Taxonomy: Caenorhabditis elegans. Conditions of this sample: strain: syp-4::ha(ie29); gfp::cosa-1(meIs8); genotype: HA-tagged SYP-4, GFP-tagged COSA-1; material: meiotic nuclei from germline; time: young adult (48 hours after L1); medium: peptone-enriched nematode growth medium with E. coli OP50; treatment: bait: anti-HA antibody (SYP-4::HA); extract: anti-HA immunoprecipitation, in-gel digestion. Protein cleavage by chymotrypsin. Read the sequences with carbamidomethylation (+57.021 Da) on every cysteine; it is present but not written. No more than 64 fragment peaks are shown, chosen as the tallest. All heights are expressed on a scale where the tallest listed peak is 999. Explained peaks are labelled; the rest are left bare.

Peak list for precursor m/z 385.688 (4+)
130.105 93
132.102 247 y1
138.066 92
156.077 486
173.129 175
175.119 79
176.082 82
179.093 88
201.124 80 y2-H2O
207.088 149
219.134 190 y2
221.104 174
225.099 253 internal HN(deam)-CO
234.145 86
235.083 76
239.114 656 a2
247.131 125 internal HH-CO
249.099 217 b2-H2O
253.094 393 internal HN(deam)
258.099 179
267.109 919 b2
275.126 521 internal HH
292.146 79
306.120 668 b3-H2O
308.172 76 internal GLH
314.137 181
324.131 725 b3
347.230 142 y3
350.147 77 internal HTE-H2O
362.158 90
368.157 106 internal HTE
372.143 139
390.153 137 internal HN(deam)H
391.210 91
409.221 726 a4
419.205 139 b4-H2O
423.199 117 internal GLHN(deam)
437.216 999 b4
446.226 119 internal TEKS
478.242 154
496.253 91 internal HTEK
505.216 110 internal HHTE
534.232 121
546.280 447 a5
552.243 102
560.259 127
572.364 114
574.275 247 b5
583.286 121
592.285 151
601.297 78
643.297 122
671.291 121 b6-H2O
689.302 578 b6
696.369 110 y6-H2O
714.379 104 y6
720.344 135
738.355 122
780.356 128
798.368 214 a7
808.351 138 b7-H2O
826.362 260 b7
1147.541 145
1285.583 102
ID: HEGLHN(deam)HHTEKSL, 99%
Molecular formula: C65H98N22O22
Share of listed intensity explained: 71%
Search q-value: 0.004
Residues the ladder does not order: H1-E2, H8-E10